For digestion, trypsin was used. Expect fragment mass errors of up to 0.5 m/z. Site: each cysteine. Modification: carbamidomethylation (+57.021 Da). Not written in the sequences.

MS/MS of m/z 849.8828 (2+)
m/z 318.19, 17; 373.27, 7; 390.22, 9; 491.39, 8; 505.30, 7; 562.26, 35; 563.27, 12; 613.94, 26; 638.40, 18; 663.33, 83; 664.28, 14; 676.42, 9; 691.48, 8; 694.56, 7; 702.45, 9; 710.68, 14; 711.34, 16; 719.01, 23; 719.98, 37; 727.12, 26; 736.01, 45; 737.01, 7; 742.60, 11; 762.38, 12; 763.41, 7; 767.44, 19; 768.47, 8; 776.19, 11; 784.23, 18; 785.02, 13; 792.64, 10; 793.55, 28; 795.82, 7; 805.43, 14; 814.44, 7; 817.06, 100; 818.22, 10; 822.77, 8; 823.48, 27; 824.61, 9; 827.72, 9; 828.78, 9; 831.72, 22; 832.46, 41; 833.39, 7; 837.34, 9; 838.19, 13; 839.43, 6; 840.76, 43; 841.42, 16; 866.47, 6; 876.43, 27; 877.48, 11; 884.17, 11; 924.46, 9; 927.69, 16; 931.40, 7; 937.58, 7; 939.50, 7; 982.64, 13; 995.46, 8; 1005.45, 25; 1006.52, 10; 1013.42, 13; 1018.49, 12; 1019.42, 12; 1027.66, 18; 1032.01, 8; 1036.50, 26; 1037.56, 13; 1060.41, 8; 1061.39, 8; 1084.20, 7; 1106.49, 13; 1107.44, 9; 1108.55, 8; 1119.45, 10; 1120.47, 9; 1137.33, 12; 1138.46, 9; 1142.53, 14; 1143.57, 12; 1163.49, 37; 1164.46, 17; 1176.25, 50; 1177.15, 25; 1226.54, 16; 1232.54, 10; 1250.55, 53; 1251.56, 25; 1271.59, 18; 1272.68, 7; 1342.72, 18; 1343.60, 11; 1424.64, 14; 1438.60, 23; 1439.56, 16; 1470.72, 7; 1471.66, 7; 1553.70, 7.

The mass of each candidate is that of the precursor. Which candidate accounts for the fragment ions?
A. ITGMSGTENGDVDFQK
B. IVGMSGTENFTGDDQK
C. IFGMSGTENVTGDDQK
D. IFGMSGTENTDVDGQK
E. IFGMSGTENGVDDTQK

(C)
Counting the matched b and y ions gives 3 for A, 9 for B, 21 for C, 15 for D and 16 for E.

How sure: very high
Peak annotations: 318.19 = b3; 373.27 = y3-NH3; 390.22 = y3; 505.30 = y4; 562.26 = y5; 563.27 = y5 iso1; 663.33 = y6; 664.28 = y6 iso1; 676.42 = b7-H2O; 691.48 = y13(2+); 719.98 = y14(2+); 762.38 = y7; 763.41 = y7 iso1; 793.55 = y15(2+); 805.43 = b8-H2O; 823.48 = b8; 824.61 = b8 iso1; 840.76 = precursor-H2O(2+); 876.43 = y8; 877.48 = y8 iso1; 937.58 = b9; 1005.45 = y9; 1006.52 = y9 iso1; 1018.49 = b10-H2O; 1019.42 = b10-NH3; 1036.50 = b10; 1037.56 = b10 iso1; 1106.49 = y10; 1107.44 = y10 iso1; 1119.45 = b11-H2O; 1163.49 = y11; 1164.46 = y11 iso1; 1232.54 = y12-H2O; 1250.55 = y12; 1251.56 = y12 iso1; 1424.64 = b14; 1438.60 = y14; 1439.56 = y14 iso1